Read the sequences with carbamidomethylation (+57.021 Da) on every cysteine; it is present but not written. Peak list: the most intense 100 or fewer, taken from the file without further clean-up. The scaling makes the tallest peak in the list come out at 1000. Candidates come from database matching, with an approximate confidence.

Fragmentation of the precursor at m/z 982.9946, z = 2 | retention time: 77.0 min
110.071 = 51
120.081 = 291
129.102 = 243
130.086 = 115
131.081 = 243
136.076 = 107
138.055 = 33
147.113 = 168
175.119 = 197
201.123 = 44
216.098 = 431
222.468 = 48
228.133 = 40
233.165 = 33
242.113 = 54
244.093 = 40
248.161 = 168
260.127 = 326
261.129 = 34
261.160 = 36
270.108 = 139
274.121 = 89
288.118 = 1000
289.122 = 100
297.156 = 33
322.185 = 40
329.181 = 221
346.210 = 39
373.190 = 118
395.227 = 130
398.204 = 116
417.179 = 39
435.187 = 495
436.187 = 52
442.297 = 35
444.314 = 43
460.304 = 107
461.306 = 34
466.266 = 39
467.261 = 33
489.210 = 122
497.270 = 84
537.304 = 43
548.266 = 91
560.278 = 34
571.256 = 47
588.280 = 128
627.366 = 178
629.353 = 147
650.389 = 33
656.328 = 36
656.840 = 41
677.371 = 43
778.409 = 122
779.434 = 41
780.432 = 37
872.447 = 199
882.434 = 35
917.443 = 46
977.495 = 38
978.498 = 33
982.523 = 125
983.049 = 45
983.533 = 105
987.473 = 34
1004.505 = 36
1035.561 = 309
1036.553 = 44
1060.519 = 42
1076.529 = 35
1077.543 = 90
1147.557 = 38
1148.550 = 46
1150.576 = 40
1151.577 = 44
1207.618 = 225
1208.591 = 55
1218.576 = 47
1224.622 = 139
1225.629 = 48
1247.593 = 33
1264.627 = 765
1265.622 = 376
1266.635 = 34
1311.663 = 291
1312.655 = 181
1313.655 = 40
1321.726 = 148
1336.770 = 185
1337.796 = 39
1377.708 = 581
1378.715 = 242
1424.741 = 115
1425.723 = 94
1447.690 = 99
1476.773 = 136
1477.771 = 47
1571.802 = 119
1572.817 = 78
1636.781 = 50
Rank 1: TNLCVIGGDGSLTGANIFR [likely, 70%] / TNLCVIGGDGSLTGANLFR [unlikely, 30%]
Mass alone cannot separate the I and L versions.
Neutral mass: 1963.975 Da
Explained peaks, taking the likeliest candidate: 120.081 immonium F; 175.119 y1+; 216.098 b2+; 228.133 int IGG; 322.185 y2+; 329.181 b3+; 373.190 int LCV; 489.210 b4+; 571.256 b5-NH3+; 588.280 b5+; 677.371 y6+; 778.409 y7+; 987.473 b10+; 1035.561 y10+; 1150.576 y11+; 1151.577 y11+ iso1; 1207.618 y12+; 1247.593 y13-NH3+; 1264.627 y13+; 1265.622 y13+ iso1; 1266.635 y13+ iso2; 1377.708 y14+; 1378.715 y14+ iso1; 1476.773 y15+; 1477.771 y15+ iso1; 1636.781 y16+

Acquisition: Source organism: Homo sapiens. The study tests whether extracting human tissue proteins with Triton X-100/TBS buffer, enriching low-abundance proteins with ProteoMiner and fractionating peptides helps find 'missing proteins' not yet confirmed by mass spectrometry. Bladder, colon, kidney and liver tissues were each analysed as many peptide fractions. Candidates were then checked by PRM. Conditions of this sample: material: liver tissue; method: LC-MS/MS, Q Exactive HF. How were the ions fragmented? By HCD.